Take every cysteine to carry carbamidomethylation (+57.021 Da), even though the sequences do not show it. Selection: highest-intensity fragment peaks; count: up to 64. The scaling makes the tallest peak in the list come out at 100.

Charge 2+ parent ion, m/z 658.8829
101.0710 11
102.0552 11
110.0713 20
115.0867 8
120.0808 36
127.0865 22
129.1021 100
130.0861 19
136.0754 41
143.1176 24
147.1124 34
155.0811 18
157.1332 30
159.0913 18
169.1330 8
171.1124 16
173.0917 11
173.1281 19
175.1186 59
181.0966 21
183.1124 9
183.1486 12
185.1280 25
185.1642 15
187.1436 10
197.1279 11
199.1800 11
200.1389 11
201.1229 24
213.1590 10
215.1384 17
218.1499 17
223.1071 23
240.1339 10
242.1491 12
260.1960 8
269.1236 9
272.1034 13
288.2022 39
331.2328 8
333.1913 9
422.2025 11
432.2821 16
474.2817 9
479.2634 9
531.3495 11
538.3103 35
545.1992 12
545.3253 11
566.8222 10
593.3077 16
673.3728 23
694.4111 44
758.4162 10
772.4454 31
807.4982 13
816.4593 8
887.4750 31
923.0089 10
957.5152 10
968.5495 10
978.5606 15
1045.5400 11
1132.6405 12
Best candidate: IAGPGNIYVTLAK [secure, 99%]
PTMs: none
Monoisotopic mass: 1315.7500 Da
Error: +1.0 ppm
Share of listed intensity explained: 41%
Residues the ladder does not order: I1-A2, G5-N6
Labelled peaks: 129.10 [y1-H2O+]; 130.09 [y1-NH3+]; 136.08 [Y immonium]; 147.11 [y1+]; 157.13 [a2+]; 185.13 [b2+]; 200.14 [y2-H2O+]; 201.12 [y2-NH3+]; 218.15 [y2+]; 242.15 [b3+]; 269.12 [internal-PGN]; 331.23 [y3+]; 432.28 [y4+]; 531.35 [y5+]; 538.31 [y10++]; 566.82 [y11++]; 694.41 [y6+]; 807.50 [y7+]; 978.56 [y9+]; 1132.64 [y11+]

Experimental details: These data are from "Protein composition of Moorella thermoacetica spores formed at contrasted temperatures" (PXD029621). This one is from Moorella thermoacetica ATCC 39073. Experimental condition: strain: ATCC 39073; material: spores; treatment: sporulation at 55 °C; medium: meat liver agar; extract: total spore protein extract. The digestion used trypsin. Fragmentation was carried out by HCD, with Exactive Plus as the instrument.